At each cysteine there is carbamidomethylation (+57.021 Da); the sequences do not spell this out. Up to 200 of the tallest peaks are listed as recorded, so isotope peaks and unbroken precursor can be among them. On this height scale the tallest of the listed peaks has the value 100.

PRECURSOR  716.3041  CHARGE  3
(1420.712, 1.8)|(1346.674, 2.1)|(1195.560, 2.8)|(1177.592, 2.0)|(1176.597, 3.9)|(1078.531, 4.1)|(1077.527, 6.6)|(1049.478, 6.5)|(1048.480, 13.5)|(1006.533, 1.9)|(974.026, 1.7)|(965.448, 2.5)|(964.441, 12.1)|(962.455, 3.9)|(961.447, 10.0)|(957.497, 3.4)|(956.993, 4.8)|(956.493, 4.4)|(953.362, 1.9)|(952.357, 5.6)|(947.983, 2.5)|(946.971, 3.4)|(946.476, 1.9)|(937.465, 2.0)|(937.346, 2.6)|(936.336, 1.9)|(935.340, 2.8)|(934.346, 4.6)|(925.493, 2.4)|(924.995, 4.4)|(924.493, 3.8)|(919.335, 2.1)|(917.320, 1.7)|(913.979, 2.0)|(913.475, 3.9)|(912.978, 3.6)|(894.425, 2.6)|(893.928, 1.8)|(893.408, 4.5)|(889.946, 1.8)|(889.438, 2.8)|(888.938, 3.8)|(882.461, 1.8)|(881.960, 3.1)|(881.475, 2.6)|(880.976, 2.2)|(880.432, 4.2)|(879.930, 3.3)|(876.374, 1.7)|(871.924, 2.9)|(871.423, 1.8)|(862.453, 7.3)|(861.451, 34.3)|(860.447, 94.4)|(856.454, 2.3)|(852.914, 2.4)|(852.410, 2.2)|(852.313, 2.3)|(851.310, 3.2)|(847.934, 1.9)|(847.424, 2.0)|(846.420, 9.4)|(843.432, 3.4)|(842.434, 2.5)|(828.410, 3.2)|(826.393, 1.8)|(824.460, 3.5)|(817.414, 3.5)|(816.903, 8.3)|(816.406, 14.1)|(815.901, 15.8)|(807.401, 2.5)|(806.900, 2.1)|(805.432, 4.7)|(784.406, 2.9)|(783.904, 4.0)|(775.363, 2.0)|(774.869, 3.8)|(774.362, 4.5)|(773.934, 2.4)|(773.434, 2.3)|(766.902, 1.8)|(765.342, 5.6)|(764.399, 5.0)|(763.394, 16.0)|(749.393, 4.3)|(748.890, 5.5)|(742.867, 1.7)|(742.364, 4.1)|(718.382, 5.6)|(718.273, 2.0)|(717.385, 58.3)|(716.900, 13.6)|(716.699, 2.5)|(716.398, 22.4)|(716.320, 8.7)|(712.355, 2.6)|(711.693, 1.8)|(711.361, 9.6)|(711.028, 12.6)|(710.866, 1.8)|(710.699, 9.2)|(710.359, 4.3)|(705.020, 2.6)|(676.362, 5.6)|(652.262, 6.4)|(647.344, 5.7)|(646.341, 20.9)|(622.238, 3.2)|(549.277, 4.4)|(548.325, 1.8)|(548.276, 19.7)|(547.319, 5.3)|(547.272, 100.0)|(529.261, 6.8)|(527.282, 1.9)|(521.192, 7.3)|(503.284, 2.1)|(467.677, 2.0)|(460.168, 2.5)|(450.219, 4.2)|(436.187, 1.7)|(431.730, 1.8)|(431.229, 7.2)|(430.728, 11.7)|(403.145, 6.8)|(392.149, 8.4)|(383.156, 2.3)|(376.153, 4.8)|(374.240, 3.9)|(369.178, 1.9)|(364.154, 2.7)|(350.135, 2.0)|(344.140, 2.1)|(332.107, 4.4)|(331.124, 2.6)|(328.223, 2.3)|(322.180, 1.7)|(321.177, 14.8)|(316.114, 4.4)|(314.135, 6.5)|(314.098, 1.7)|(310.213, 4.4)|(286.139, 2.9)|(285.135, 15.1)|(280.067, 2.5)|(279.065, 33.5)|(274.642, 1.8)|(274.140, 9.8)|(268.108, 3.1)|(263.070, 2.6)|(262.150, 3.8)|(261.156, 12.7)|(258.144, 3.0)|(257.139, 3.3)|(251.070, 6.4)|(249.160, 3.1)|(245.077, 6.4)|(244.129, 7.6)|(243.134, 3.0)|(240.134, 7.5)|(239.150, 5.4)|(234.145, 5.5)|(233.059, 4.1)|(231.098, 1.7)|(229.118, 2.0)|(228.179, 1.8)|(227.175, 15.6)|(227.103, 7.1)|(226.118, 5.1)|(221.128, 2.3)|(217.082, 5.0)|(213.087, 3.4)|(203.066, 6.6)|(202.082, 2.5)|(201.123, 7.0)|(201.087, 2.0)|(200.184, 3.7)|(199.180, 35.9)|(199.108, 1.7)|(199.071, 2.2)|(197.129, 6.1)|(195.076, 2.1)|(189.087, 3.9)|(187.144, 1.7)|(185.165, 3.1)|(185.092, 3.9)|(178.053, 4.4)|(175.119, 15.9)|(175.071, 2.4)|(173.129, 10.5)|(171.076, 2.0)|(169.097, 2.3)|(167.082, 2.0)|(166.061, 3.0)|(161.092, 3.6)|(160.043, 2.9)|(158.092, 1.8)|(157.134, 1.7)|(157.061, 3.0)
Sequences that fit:
  M(diox)DIETNDTFSDEAVPESSK (fairly high)
Elemental formula: C87H135N21O40S
Bond coverage: 14 of 18
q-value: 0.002
From protein: Nibrin (NBN, O60934)
Residues whose order the peaks leave open: M1-D2, N6-D7, E12-A13, S18-K19
Peak identities: 234.145 (y2) | 321.177 (y3) | 161.092 (y3²⁺) | 450.219 (y4) | 547.272 (y5) | 274.140 (y5²⁺) | 646.341 (y6) | 846.420 (y8) | 961.447 (y9) | 1048.480 (y10) | 279.065 (b2) | 392.149 (b3) | 521.192 (b4) | 622.238 (b5) | 851.310 (b7) | 952.357 (b8) | 529.261 (y5-H2O) | 828.410 (y8-H2O) | 718.273 (b6-H2O) | 934.346 (b8-H2O) | 251.070 (a2) | 364.154 (a3) | 314.098 (int(SDE-H2O)) | 314.135 (int(PES)) | 316.114 (int(DEA)) | 331.124 (int(TND)) | 332.107 (int(SDE)) | 350.135 (int(FSD)) | 403.145 (int(SDEA)) | 460.168 (int(ETND)) | 274.642 (y5²⁺ iso1) | 280.067 (b2 iso1) | 322.180 (y3 iso1) | 548.276 (y5 iso1) | 549.277 (y5 iso2) | 647.344 (y6 iso1) | 847.424 (y8 iso1) | 852.313 (b7 iso1) | 953.362 (b8 iso1) | 962.455 (y9 iso1) | 1049.478 (y10 iso1)

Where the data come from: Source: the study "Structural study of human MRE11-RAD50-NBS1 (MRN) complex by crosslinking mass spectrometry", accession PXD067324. Species sampled: Homo sapiens. Crosslinking mass spectrometry of purified recombinant human MRE11-RAD50-NBS1 (MRN) complex bound to DNA in the presence of ATM, to support cryo-EM structural models of DNA end sensing. One crosslinked gel sample was injected twice with two stepped collision energy settings. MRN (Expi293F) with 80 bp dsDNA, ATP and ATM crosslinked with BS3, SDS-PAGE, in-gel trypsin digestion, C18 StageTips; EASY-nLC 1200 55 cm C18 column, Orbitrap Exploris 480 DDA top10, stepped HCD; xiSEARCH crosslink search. Conditions of this sample: material: purified recombinant MRN complex with ATM and DNA; strain: Expi293F (expression host); treatment: BS3 crosslinking with 80 bp dsDNA, ATP and ATM; extract: in-gel trypsin digest. Digested with trypsin. The peptides were measured on Orbitrap Exploris 480. Fragment peaks have been charge-reduced to 1+ wherever their charge could be determined.